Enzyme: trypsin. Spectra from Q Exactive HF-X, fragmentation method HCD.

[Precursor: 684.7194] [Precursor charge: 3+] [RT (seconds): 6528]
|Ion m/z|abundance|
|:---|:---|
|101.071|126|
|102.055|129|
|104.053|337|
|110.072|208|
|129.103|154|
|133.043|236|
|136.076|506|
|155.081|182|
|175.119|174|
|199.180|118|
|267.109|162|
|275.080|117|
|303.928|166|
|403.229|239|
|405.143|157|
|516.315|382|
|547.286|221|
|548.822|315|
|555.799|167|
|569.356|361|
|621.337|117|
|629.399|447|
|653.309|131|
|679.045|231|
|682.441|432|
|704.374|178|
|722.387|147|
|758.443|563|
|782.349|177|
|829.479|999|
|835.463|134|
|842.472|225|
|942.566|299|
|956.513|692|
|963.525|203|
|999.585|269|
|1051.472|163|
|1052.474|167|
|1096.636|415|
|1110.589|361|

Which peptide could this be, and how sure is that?
RWLLLC[Carbamidomethyl]NPGLAEIIVER
Estimated confidence: near certain, 99%
Close rivals: none in contention

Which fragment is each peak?
102.06 = E immonium, 133.04 = C(cam) immonium, 155.08 = internal PG, 175.12 = y1, 275.08 = internal C[Carbamidomethyl]N, 403.23 = y3, 516.32 = y4, 547.29 = b9-NH3(2+), 548.82 = y10(2+), 555.80 = b9(2+), 569.36 = b4, 629.40 = y5, 679.05 = parent-NH3(3+), 682.44 = b5, 758.44 = y6, 829.48 = y7, 842.47 = b6, 942.57 = y8, 956.51 = b7, 999.59 = y9, 1096.64 = y10, 1110.59 = b9

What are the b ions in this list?
b4, b5, b6, b7 and b9.

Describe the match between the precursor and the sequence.
The calculated value is m/z 684.7189, and the resulting error is +0.7 ppm.

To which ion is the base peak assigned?
m/z 829.479 represents y7, namely the last 7 residues (AEIIVER), charge 1+.

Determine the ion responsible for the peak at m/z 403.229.
m/z 403.229 is due to y3, that is, the last 3 residues (VER), charge 1+.